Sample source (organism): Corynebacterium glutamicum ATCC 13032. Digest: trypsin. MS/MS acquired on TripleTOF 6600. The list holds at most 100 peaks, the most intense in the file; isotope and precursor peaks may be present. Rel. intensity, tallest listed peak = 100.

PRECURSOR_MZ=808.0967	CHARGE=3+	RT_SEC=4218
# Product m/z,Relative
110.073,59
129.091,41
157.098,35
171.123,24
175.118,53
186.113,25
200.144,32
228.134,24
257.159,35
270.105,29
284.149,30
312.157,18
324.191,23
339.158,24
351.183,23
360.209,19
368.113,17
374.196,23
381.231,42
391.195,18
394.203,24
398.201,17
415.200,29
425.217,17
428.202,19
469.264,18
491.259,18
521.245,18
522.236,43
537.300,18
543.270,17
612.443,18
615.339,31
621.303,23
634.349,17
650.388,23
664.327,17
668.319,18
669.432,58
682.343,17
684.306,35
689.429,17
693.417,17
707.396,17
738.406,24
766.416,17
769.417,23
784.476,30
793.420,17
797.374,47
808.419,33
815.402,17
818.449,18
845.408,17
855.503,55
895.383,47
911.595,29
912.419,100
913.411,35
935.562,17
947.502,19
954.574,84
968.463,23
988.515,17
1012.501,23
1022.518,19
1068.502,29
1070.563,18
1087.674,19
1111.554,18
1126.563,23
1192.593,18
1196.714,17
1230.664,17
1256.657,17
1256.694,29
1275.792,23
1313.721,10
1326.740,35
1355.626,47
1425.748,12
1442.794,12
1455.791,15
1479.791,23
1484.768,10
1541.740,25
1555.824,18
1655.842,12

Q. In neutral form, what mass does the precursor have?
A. Mass (neutral) 2421.268 Da, computed as (m/z − 1.00728) × 3.

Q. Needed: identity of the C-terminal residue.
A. R (arginine).

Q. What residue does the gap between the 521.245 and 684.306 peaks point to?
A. Peak-to-peak difference 163.061; matches tyrosine (Y), residue mass 163.063.

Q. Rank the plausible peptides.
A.
1. RGSGYYIDVGASELVADGKIPVR, high

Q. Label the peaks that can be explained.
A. {"175.118": "y1", "669.432": "y6", "784.476": "y7", "855.503": "y8", "954.574": "y9", "1196.714": "y11", "521.245": "b5", "684.306": "b6", "912.419": "b8", "1068.502": "b10", "1355.626": "b13", "257.159": "y2-NH3", "895.383": "b8-NH3", "228.134": "int(VGA)"}

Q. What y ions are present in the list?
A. y1, y6, y7, y8, y9 and y11.